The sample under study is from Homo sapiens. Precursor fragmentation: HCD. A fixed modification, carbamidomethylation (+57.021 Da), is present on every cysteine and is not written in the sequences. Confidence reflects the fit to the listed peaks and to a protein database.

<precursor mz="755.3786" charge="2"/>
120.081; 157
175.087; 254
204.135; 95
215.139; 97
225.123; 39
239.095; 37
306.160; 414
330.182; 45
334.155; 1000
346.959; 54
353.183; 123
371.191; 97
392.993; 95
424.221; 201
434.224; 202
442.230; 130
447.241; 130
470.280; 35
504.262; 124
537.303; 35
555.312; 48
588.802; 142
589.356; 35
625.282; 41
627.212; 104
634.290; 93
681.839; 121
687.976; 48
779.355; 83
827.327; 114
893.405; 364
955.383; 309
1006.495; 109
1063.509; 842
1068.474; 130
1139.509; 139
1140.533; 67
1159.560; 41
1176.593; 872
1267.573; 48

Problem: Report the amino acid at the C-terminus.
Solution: Lysine (K)

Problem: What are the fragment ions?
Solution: 120.081 = immonium F, 204.135 = y2, 306.160 = a2, 334.155 = b2, 434.224 = y4, 447.241 = b3, 470.280 = internal WLGI, 504.262 = b4, 588.802 = y11^2, 681.839 = y12^2, 779.355 = y7, 893.405 = y8, 1006.495 = y9, 1063.509 = y10, 1159.560 = b10-H2O, 1176.593 = y11

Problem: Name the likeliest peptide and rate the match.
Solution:
  FWLGINDMVTEGK: very likely, 90%

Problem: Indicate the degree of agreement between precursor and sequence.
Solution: The calculated value is m/z 755.3740, and the resulting error is +6.2 ppm.

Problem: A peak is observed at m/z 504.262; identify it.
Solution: At m/z 504.262: b4, corresponding to the first 4 residues (FWLG), charge 1+.